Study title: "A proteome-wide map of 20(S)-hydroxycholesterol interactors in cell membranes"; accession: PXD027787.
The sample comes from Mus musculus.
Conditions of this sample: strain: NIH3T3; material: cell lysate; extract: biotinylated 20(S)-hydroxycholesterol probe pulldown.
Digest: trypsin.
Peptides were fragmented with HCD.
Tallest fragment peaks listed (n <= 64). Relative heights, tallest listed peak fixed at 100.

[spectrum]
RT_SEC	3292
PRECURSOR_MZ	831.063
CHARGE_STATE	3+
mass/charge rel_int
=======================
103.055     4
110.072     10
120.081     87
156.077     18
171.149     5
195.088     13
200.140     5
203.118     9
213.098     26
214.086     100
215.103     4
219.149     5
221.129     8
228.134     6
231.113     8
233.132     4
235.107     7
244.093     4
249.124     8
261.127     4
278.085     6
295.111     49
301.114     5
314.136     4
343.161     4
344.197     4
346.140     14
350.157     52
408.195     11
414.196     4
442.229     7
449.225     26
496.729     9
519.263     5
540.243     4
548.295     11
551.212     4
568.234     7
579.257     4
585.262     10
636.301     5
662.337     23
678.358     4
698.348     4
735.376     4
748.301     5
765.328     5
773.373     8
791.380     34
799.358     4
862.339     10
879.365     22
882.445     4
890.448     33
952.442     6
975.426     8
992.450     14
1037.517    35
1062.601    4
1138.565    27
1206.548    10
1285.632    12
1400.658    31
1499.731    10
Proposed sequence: FM(ox)IGNGENLVDFTFVENVVHGH
Reliability: 99%
Mods: oxidation on M2
Theoretical neutral mass: 2490.1638 Da
Explained intensity: 75%
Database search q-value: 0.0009
Protein: Sterol-4-alpha-carboxylate 3-dehydrogenase, decarboxylating (Nsdhl, Q9R1J0)
Location: 215-236
Protein's organism: Mus musculus
Cleavage: one end was not made by the enzyme
Residues the ladder does not order: F1-M2, G4-N5, G6-E7
Ions assigned: Imm-F 120.081, y(3) 350.157, b(2) 295.111, y(9) 1037.517, y(7) 791.380, y(8) 890.448, y(12) 1400.658, y(10) 1138.565, y(4) 449.225, y(2) 213.098, y(6) 662.337, b(8) 879.365, y(1) 156.077, b(9) 992.450, y(2)-H2O 195.088, y(11) 1285.632, b(3) 408.195, y(5) 548.295, b(11) 1206.548, y(13) 1499.731, Imm-H 110.072, b(8)-NH3 862.339, internal FT-CO 221.129, b(9)-NH3 975.426, b(2)-CH4SO 231.113, y(7)-H2O 773.373, internal FT 249.124, internal NLVD 442.229, internal NL 228.134, internal NGE 301.114, internal NL-CO 200.140, b(7) 765.328, y(9)²⁺ 519.263, b(7)-NH3 748.301, internal GENL 414.196, internal VEN 343.161, b(5) 579.257, internal EN 244.093, internal M(ox)I-CO 233.132, b(3)-CH4SO 344.197, internal VD 215.103, internal M(ox)I 261.127